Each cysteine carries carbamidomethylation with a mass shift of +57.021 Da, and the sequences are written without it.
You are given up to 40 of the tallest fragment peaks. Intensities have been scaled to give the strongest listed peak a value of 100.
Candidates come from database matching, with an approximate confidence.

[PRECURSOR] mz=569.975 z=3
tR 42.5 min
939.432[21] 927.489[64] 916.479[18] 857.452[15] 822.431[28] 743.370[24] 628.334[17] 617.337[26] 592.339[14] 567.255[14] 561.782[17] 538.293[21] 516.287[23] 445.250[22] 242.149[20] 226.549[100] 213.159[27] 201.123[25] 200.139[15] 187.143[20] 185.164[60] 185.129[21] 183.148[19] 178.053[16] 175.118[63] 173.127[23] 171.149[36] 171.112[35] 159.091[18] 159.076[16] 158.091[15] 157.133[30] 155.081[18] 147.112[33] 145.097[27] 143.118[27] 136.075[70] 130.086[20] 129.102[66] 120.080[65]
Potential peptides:
* IGAVAGHSVGEITAAAGAR (0.90)
PTMs: none
Chemical formula: C72H122N24O24
Share of listed intensity explained: 21%
Measured neutral mass: 1706.903 Da
Assigned peaks: 175.118 [y1], 171.112 [b2], 143.118 [a2], 617.337 [y7], 516.287 [y6], 445.250 [y5], 242.149 [b3], 916.479 [y10], 158.091 [y1-NH3]

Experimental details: Conditions of this sample: material: tomb wall material. Enzymatic digestion was performed using trypsin. Spectra were recorded on Orbitrap Exploris 480 using HCD fragmentation.